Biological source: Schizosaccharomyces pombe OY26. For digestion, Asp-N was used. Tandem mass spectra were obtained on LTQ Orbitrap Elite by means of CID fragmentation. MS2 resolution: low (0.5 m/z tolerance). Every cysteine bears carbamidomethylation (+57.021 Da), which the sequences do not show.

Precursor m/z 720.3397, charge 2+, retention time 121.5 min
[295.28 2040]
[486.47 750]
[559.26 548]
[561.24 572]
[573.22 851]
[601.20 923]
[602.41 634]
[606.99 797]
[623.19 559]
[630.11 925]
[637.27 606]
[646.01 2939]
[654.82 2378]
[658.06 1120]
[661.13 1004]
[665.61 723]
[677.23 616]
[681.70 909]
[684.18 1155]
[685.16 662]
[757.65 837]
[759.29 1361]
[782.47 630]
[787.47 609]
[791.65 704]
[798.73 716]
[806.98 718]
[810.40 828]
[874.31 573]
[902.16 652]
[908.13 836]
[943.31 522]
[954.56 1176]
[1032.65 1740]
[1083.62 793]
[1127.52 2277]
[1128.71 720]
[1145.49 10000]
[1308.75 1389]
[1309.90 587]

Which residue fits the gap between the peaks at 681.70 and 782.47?
With a residue mass of 101.05, threonine (T) matches the gap of 100.77.

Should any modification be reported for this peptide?
No, there is none to report.

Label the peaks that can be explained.
295.28 y2 +YI
681.70 y5 +CLL
782.47 y6 +T
954.56 y8 +DG
1083.62 y9 +E
486.47 b4
601.20 b5 +D
759.29 b7 +GT
1032.65 b9 +CL
1145.49 b10 +L
1308.75 b11 +Y
1127.52 b10-H2O
573.22 a5
1309.90 b11 isotope

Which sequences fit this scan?
DLQEDGTCLLYI, probability 0.99

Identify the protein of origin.
3-isopropylmalate dehydratase (leu2, O14289), residues 22 to 33.

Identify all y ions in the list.
y2, y5, y6, y8 and y9.

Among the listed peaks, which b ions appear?
b4, b5, b7, b9, b10 and b11.